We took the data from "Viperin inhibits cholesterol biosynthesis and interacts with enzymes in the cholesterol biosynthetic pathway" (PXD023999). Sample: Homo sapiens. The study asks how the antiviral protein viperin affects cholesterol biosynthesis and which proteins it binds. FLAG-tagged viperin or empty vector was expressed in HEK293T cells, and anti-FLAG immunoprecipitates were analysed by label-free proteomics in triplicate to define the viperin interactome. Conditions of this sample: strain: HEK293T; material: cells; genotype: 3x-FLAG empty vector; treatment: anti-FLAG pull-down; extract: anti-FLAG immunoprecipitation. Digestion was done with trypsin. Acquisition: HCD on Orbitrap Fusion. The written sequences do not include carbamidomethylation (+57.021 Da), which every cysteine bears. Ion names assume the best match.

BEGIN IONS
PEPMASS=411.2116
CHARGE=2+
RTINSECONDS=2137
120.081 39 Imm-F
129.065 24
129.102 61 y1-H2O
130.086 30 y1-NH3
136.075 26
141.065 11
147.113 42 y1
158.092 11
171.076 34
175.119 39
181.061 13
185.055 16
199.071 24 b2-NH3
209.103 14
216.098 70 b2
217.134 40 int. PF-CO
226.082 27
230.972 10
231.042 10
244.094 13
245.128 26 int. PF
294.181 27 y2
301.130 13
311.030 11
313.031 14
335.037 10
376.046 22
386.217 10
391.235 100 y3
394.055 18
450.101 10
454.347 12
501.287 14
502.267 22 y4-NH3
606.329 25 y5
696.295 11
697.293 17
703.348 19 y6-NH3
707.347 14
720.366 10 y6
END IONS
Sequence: TNSQPFK
Probability correct: 99%
Mods: none
Calculated mass: 820.4079 Da
Precursor error: +0.9 ppm